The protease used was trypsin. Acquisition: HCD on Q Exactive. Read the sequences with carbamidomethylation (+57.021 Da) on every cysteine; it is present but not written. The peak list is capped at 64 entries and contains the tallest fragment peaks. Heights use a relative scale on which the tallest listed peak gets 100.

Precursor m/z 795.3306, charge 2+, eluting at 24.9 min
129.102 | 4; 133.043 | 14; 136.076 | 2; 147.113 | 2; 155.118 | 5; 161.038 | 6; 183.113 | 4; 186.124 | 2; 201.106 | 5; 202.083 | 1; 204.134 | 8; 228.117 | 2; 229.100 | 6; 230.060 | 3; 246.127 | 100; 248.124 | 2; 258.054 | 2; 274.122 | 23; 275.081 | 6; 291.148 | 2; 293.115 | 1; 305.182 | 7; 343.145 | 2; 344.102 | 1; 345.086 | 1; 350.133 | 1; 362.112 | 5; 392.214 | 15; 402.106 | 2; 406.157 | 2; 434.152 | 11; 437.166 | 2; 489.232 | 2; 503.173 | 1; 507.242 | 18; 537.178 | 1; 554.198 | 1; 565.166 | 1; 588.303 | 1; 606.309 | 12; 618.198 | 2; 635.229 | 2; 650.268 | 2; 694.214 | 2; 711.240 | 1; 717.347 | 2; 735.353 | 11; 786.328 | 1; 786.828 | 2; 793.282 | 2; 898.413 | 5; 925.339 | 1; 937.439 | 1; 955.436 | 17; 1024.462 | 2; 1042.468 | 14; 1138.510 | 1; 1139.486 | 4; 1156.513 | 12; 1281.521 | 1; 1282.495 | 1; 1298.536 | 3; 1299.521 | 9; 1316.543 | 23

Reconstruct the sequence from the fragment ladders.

Neutral precursor mass: 1588.647 Da, from m/z 795.3306 at charge 2+.

The y-ion series, read from the C-terminus, with a start of 19.018 (water plus a proton):
y1 147.113: +128.095 = K
y2 204.134: +57.021 = G
y3 305.182: +101.048 = T
y4 392.214: +87.032 = S
y5 507.242: +115.028 = D
y6 606.309: +99.067 = V
y7 735.353: +129.044 = E
y8 898.413: +163.060 = Y
y9 955.436: +57.023 = G
y10 1042.468: +87.032 = S
y11 1156.513: +114.045 = N
y12 1316.543: +160.030 = C(+57.02)
What is left from the last y ion to MH+: 273.11 = a gap that could be C(+57.02) + L/I, or S + W

For the b series, read from the N-terminus and start from a proton (1.007):
b2 274.122: +273.115 = a gap that could be C(+57.02) + L/I, or S + W
b3 434.152: +160.030 = C(+57.02)
b5 635.229: +201.077 = a gap that could be N + S

Partial sequence: [273.115 Da]CNSGYEVDSTGK.

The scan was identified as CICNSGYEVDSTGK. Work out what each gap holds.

C(cam)I weighs 273.115, for the gap of 273.115.
Its calculated mass is 1588.650 Da, and the precursor gives 1588.647.

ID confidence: very high, 99%
Annotated peaks:
  129.102 y1-H2O
  133.043 a1
  136.076 Y immonium
  147.113 y1
  186.124 y2-H2O
  202.083 internal NS
  204.134 y2
  246.127 a2
  274.122 b2
  275.081 internal CN
  293.115 internal YE
  305.182 y3
  344.102 internal CNS-H2O
  350.133 internal GYE
  362.112 internal CNS
  392.214 y4
  406.157 a3
  434.152 b3
  437.166 internal SGYE
  489.232 y5-H2O
  507.242 y5
  588.303 y6-H2O
  606.309 y6
  618.198 b5-NH3
  635.229 b5
  717.347 y7-H2O
  735.353 y7
  786.328 precursor-H2O^2
  786.828 precursor-H2O^2+i
  898.413 y8
  955.436 y9
  1024.462 y10-H2O
  1042.468 y10
  1138.510 y11-H2O
  1139.486 y11-NH3
  1156.513 y11
  1298.536 y12-H2O
  1299.521 y12-NH3
  1316.543 y12